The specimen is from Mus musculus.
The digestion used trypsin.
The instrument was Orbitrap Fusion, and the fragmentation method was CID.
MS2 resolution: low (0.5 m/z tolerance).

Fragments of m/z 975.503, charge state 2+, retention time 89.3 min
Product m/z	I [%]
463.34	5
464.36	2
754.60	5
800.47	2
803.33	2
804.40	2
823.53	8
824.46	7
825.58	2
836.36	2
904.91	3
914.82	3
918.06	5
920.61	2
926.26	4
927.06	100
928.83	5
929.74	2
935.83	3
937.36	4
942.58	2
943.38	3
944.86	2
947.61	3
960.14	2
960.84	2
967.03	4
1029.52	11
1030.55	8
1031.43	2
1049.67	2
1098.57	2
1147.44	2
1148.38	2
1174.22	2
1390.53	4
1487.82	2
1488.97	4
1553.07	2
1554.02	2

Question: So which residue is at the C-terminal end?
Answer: K, lysine.

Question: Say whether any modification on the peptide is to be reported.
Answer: Yes, it is modified: a TMT 6/10/11-plex tag on the N-terminus, phosphorylation on S7 and a TMT 6/10/11-plex tag on K14.

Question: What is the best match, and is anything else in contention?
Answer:
  [+229.1629]-APTAALS[+79.9663]PEPQDSK[+229.1629] (99%)

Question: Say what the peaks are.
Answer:
- 463.34: y2
- 464.36: y2 M+1
- 754.60: b6
- 803.33: y5
- 823.53: b7-98
- 920.61: b8-98
- 1029.52: y7
- 1030.55: y7 M+1
- 1049.67: b9-98
- 1098.57: y8-98
- 1147.44: b9
- 1148.38: b9 M+1
- 1487.82: b12

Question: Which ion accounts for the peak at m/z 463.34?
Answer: The ion y2 gives the peak at m/z 463.34; it corresponds to the last 2 residues (SK), charge 1+.

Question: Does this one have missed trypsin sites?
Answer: Zero missed sites.

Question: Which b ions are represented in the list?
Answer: b6, b9 and b12.

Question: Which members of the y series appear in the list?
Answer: y2, y5 and y7.